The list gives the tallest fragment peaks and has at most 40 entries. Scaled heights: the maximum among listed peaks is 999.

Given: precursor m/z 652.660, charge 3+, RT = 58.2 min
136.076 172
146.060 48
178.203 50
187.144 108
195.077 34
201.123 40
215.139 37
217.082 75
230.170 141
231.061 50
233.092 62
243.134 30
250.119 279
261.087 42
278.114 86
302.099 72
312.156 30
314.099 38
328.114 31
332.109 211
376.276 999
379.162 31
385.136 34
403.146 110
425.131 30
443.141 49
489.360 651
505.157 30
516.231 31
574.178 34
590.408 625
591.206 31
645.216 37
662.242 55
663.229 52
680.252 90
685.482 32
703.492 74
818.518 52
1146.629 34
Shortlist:
- NYTDDAIETDDLTIK[+229.1629], probability 99%
Modified residues: a TMT 6/10/11-plex tag on K15
Molecular formula: C81[13C]4H135N18[15N]O33
Theoretical neutral mass: 1954.9574 Da
Explained intensity: 88%
Bonds covered: 8 of 14
Protein match: Proteasome subunit alpha type-7 (Psma7, Q9Z2U0)
Protein positions: 175-189
Organism: Mus musculus
Precursor neutral mass: 1954.958 Da
Order not shown by the fragments: N1-Y2, D4-A6, I7-D10
Peak assignments: 136.076 (imm Y); 187.144 (internal LT-CO); 215.139 (internal LT); 217.082 (internal TD); 230.170 (whole tag); 231.061 (internal DD); 243.134 (internal IE); 250.119 (a2); 261.087 (b2-NH3); 278.114 (b2); 302.099 (internal DDA); 314.099 (internal TDD-H2O); 332.109 (internal TDD); 376.276 (y1); 379.162 (b3); 403.146 (internal TDDA); 489.360 (y2); 590.408 (y3); 591.206 (b5-H2O); 662.242 (b6-H2O); 663.229 (b6-NH3); 680.252 (b6); 685.482 (y4-H2O); 703.492 (y4); 818.518 (y5)

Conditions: The sample was sourced from Mus musculus. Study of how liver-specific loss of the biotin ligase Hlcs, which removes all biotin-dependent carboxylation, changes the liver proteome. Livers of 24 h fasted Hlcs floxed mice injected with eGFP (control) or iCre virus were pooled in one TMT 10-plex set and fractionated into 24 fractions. The protease used was trypsin. Recorded with HCD fragmentation (instrument: Orbitrap Fusion Lumos).